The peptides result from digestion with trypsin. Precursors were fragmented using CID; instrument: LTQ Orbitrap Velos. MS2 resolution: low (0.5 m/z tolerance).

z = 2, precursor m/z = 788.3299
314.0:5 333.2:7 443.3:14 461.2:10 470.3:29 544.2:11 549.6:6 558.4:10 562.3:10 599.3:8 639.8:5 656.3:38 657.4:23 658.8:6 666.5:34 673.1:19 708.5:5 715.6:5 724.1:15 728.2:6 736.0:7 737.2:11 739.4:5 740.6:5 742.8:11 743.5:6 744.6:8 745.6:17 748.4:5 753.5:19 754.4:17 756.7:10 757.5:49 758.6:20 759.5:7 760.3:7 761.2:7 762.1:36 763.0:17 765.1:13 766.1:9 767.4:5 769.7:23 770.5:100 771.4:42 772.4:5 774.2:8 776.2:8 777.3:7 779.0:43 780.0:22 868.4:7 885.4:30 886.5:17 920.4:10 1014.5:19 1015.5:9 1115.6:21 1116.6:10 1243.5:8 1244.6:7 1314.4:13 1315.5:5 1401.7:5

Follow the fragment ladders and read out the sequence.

Precursor at m/z 788.3299 and 2+, hence neutral mass 1574.645 Da.

y fragments, read from the C-terminus, starting with one water and one proton (19.018):
y(n) 333.2: +314.2 = possibly K/Q + W
y(n) 470.3: +137.1 = H
y(n) 599.3: +129.0 = E
y(n) 656.3: +57.0 = G
y(n) 757.5: +101.2 = T
y(n) 885.4: +127.9 = K/Q
y(n) 1014.5: +129.1 = E
y(n) 1115.6: +101.1 = T
The gap from the last y ion to the whole peptide (MH+) is 460.1, which corresponds to an open gap

b-ion ladder, read starting at the N-terminus, from a single proton (1.007):
b(n) 461.2: +460.2 = an open gap
b(n) 562.3: +101.1 = T
b(n) 920.4: +358.1 = an open gap
b(n) 1243.5: +323.1 = possibly H + W
b(n) 1314.4: +70.9 = A
b(n) 1401.7: +87.3 = S
Between the last b ion and the whole peptide (MH+ - H2O): 155.9 = R

Result: [460.2]TE(K/Q)TGEHASR, incomplete where a mass is shown.

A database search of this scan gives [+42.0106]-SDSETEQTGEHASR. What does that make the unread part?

[+42.0106]-SDSE weighs 460.144, for the gap of 460.2.
Total: 1574.644 Da calculated, 1574.645 Da from the precursor.

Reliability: 0.99
Labelled peaks: [(333.2, "y3"), (470.3, "y4"), (599.3, "y5"), (656.3, "y6"), (757.5, "y7"), (885.4, "y8"), (1014.5, "y9"), (1115.6, "y10"), (558.4, "y10 2+"), (666.5, "y12 2+"), (724.1, "y13 2+"), (461.2, "b4"), (562.3, "b5"), (920.4, "b8"), (1243.5, "b11"), (1314.4, "b12"), (1401.7, "b13"), (739.4, "y7-H2O"), (868.4, "y8-NH3"), (314.0, "b3-H2O"), (544.2, "b5-H2O"), (443.3, "b4-H2O or y8 2+"), (779.0, "parent-H2O 2+"), (758.6, "y7 M+1"), (886.5, "y8 M+1"), (1015.5, "y9 M+1"), (1116.6, "y10 M+1"), (1315.5, "b12 M+1")]